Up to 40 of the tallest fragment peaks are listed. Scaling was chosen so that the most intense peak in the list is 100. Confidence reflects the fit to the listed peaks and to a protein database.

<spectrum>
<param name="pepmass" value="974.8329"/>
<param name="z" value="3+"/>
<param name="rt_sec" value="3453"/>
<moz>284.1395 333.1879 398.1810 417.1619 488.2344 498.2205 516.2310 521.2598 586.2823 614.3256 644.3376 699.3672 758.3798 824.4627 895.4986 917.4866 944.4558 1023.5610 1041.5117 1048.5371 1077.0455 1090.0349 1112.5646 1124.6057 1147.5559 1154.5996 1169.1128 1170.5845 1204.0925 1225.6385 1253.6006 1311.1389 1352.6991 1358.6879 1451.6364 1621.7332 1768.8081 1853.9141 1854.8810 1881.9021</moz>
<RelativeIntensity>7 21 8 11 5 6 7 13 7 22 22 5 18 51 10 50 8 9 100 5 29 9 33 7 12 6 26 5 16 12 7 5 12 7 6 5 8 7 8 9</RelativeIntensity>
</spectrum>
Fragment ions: 824.46 (y8); 917.49 (y18²⁺); 1112.56 (y22²⁺); 1077.05 (y21²⁺); 1169.11 (y23²⁺); 614.33 (y6); 1352.70 (y14); 1225.64 (y24²⁺); 895.50 (y9); 1023.56 (y11); 1881.90 (b18-H2O); 1090.03 (b22-NH3²⁺); 1124.61 (y12); 586.28 (b6); 1048.54 (y20²⁺); 699.37 (b7)
Possible identities:
- ASADQLLAGFDPLRDPMTGAAPIPTPGSR: 90%
Modifications: none
Calculated monoisotopic mass: 2921.4705 Da
Protein: FHA domain-containing protein (FRAAL6296, Q0RCA8)
Organism: Frankia alni
Residues the ladder does not order: A1-Q5, F10-D11, P12-D15, P16-M17, G19-A20, P22-I23, P24-R29

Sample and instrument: The sample was sourced from Frankia alni ACN14a. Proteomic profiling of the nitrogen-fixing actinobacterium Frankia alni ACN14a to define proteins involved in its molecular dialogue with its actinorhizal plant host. Sample conditions: strain: ACN14a. Digest: trypsin. Spectra from Q Exactive.